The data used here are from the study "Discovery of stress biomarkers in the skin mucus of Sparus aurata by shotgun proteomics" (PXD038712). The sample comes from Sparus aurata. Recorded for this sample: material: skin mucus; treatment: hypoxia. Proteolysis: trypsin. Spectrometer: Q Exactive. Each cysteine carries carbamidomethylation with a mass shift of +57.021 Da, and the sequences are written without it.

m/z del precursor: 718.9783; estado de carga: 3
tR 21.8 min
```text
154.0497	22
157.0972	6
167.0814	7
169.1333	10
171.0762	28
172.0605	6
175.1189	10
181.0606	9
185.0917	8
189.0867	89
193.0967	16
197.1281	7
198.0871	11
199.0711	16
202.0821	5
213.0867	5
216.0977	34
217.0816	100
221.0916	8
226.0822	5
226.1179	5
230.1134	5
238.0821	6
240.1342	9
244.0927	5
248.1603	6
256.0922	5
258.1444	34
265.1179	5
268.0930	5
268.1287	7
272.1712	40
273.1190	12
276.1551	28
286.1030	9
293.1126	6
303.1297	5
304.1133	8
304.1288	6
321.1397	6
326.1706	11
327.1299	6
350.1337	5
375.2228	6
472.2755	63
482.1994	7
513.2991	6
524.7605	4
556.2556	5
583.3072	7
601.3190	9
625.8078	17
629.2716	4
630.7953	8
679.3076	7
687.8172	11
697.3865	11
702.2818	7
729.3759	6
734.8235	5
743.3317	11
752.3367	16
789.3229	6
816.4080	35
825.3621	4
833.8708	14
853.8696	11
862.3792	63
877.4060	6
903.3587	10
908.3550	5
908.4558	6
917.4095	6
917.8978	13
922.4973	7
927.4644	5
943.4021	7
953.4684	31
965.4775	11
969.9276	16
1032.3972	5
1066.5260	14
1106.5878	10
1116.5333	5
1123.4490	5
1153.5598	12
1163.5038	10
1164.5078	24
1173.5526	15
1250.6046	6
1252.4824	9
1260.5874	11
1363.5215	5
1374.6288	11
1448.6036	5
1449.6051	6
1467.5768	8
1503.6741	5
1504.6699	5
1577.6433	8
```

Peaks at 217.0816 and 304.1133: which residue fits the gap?
The two peaks differ by 87.0317; this matches serine (S), residue mass 87.0320.

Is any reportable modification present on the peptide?
No, there is none to report.

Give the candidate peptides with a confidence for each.
SESQGYENSGYHSQEPVEK [99%]

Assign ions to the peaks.
int PV-CO = 169.1333; a2 = 189.0867; int GY-CO = 193.0967; int PV = 197.1281; int SQ-H2O = 198.0871; b2-H2O = 199.0711; int NS = 202.0821; int SQ = 216.0977; b2 = 217.0816; int GY = 221.0916; int EN-H2O = 226.0822; int EN = 244.0927; y2-H2O = 258.1444; int YE-CO = 265.1179; int SQG = 273.1190; y2 = 276.1551; b3-H2O = 286.1030; int YE = 293.1126; b3 = 304.1133; int EPV = 326.1706; int GYE = 350.1337; y3 = 375.2228; y4 = 472.2755; int HSQE = 482.1994; y5-H2O = 583.3072; y5 = 601.3190; y11++ = 630.7953; y12-NH3++ = 679.3076; y12++ = 687.8172; y6 = 729.3759; y13-H2O++ = 743.3317; y13++ = 752.3367; y7 = 816.4080; y14-NH3++ = 825.3621; y14++ = 833.8708; y15-NH3++ = 853.8696; y15++ = 862.3792; y16-H2O++ = 917.4095; y16-NH3++ = 917.8978; y8 = 953.4684; y17++ = 969.9276; y9 = 1116.5333; y10 = 1173.5526; y11 = 1260.5874; y12 = 1374.6288; y13 = 1503.6741; y13 isotope = 1504.6699

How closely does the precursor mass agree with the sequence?
The calculated m/z is 718.9785, so the error is -0.3 ppm.

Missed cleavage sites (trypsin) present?
None.